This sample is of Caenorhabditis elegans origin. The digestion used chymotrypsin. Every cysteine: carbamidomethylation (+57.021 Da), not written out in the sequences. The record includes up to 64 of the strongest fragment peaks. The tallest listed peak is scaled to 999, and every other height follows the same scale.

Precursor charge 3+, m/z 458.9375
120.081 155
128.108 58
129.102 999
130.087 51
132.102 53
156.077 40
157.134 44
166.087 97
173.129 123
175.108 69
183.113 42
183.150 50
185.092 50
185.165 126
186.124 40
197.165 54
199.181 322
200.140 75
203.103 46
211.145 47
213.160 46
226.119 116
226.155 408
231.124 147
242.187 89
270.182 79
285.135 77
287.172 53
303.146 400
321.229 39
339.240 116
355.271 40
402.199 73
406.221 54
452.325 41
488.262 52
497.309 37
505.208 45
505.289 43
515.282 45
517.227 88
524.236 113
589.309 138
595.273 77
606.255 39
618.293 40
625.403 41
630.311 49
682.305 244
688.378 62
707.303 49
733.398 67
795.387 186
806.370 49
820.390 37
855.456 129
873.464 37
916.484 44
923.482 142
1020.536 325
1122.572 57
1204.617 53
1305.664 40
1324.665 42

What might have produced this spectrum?
IKLPKISAKDDF (confidence 99%)

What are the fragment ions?
120.081 immonium F | 166.087 y1 | 242.187 b2 | 287.172 internal SAK | 339.240 internal KLP | 355.271 b3 | 402.199 internal SAKD | 452.325 b4 | 497.309 internal PKISA | 524.236 y4 | 595.273 y5 | 625.403 internal PKISAK | 682.305 y6 | 795.387 y7 | 923.482 y8 | 1020.536 y9

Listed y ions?
y1, y4, y5, y6, y7, y8 and y9.

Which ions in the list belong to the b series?
b2, b3 and b4.

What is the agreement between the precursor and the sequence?
Since the calculated m/z is 458.9379, the error works out to -0.9 ppm.